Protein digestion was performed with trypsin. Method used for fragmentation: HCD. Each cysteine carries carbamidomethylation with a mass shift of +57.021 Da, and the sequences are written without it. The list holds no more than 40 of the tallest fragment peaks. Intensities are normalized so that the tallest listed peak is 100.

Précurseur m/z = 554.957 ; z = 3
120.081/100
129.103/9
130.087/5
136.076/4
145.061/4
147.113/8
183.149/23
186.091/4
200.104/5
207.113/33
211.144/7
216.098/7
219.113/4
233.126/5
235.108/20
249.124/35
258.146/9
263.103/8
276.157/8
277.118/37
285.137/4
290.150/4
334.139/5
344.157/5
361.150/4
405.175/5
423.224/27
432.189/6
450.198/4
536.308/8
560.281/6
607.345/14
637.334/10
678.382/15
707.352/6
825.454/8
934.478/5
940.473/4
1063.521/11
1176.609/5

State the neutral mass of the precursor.
From (m/z − 1.00728) × 3 we get 1661.849 Da.

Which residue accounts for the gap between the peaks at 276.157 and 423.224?
The step is 147.067; phenylalanine (F) has residue mass 147.068 and matches it.

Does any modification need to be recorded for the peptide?
No, none to report.

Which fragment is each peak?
{"immonium F": 120.08, "y1-H2O+": 129.10, "y1-NH3+": 130.09, "y1+": 147.11, "internal-IP-CO": 183.15, "internal-IP": 211.14, "a2+": 249.12, "y2-H2O+": 258.15, "y2+": 276.16, "b2+": 277.12, "internal-FH": 285.14, "y3+": 423.22, "y4+": 560.28, "y10++": 637.33, "y5+": 707.35, "y7+": 934.48, "y8+": 1063.52, "y9+": 1176.61}

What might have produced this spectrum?
FEIPIENLFHFEK (prob. 99%)

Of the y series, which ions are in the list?
y1, y2, y3, y4, y5, y7, y8, y9 and y10.